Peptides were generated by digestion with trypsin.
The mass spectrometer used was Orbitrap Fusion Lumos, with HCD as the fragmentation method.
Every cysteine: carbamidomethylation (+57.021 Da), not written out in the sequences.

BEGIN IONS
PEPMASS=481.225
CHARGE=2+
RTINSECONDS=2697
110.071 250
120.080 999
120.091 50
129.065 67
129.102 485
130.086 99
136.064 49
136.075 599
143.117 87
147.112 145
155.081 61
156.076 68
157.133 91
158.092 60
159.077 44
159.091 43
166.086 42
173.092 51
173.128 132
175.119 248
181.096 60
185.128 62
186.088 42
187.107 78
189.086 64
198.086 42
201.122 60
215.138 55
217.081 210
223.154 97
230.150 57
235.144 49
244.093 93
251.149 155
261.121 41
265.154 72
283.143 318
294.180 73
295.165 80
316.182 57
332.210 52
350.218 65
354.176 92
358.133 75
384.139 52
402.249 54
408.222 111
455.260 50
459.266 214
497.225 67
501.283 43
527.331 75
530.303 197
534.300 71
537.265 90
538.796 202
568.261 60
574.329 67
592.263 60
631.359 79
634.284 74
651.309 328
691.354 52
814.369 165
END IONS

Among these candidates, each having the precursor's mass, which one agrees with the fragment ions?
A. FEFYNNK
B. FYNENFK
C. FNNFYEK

The answer is FYNENFK, option B.

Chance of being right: 0.99
Annotation: 120.08 F immonium, 136.08 Y immonium, 129.10 y1-H2O, 651.31 y5, 283.14 a2, 814.37 y6, 147.11 y1, 408.22 y3, 130.09 y1-NH3, 537.27 y4, 358.13 NEN internal, 634.28 y5-NH3, 294.18 y2